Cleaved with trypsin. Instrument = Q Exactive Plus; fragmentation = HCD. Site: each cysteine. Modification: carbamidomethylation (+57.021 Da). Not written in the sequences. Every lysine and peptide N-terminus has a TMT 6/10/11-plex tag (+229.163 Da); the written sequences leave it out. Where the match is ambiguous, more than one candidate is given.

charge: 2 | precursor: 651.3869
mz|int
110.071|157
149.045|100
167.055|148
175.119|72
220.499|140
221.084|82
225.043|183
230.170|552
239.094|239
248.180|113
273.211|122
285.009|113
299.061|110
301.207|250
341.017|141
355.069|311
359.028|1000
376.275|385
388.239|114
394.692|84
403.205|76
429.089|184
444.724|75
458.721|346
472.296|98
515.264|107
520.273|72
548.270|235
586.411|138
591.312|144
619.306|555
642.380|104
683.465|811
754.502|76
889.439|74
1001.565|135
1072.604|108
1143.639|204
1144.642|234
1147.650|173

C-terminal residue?
K, that is, lysine.

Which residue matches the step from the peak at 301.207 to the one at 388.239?
Observed difference: 87.032. Matching residue: serine (S). Residue mass: 87.032.

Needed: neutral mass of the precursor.
1300.759 Da, found by subtracting 1.00728 from the m/z and multiplying the difference by 2.

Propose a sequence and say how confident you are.
ASCAPPLK, probability 99%

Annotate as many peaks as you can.
230.170: whole tag
273.211: a1
301.207: b1
376.275: y1
388.239: b2
520.273: a3
548.270: b3
586.411: y3
591.312: a4
619.306: b4
642.380: precursor-18^2
683.465: y4
754.502: y5
1001.565: y7

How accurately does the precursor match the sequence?
Referenced to the computed m/z of 651.3862, the error is +1.0 ppm.